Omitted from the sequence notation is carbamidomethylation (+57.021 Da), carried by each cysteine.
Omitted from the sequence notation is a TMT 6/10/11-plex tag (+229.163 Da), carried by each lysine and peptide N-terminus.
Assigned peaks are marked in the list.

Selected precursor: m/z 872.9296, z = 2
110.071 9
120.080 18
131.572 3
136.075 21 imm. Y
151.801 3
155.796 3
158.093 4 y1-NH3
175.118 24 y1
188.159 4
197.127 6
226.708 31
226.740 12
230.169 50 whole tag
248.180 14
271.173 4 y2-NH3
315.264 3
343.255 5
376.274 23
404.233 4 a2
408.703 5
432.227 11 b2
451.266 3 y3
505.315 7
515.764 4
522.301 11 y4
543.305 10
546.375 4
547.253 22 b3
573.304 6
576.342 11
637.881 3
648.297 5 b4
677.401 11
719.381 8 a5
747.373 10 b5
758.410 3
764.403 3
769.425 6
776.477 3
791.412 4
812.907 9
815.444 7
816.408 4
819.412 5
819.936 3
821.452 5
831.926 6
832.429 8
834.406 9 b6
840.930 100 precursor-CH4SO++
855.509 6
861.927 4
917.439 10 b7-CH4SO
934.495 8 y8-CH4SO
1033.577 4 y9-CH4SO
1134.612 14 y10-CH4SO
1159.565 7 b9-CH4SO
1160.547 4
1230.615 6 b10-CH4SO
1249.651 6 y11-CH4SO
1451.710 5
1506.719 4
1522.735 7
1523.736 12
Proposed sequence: SDDTVSM[Oxidation]IEAYLR
Probability correct: 99%
Molecular formula: C71[13C]4H122N17[15N]O27S | Error: -6.0 ppm | Bonds covered: 8 of 12 | Species: Arabidopsis thaliana | Neutral mass: 1743.845 Da | Residues whose order the peaks leave open: S1-D2, M7-E9, Y11-L12

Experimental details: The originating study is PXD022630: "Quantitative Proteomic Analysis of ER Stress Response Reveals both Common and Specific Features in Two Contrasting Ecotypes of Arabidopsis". Sample organism: Arabidopsis thaliana. Recorded for this sample: material: whole seedlings. Proteins were proteolysed with trypsin. The spectra come from Q Exactive, and fragmentation was by HCD.